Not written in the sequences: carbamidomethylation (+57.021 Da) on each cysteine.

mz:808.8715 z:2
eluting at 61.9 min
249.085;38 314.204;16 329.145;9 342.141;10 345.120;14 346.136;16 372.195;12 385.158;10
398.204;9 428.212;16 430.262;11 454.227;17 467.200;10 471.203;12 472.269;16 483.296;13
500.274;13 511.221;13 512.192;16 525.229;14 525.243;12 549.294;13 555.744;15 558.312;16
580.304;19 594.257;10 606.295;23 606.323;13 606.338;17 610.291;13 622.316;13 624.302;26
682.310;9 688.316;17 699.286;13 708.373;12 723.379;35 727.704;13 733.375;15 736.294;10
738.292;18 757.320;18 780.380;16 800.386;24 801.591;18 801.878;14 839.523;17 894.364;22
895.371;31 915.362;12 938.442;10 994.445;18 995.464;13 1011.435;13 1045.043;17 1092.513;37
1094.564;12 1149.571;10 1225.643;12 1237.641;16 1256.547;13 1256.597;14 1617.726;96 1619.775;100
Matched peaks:
1092.51 y(10)
723.38 b(6)
624.30 b(5)
606.30 b(5)-H2O
894.36 y(8)
1256.55 b(11)
525.24 b(4)
736.29 y(6)
Putative IDs:
1) TM[+15.9949]LYVVASDEMEGR [0.90]
Modifications: oxidation on M2 | Explained intensity: 15% | Protein match: Peptidase family M28 (SAMN05444388_102191, A0A1M5IP66) | Protein's organism: Flavobacterium johnsoniae | Observed mass: 1615.728 Da | Residues the ladder does not order: T1-Y4, A7-S8, D9-M11, E12-R14

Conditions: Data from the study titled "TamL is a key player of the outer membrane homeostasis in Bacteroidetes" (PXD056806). Organism of origin: Flavobacterium johnsoniae. Experimental condition: medium: CYE medium. Proteolytic enzyme: trypsin. For these measurements the instrument was timsTOF Pro.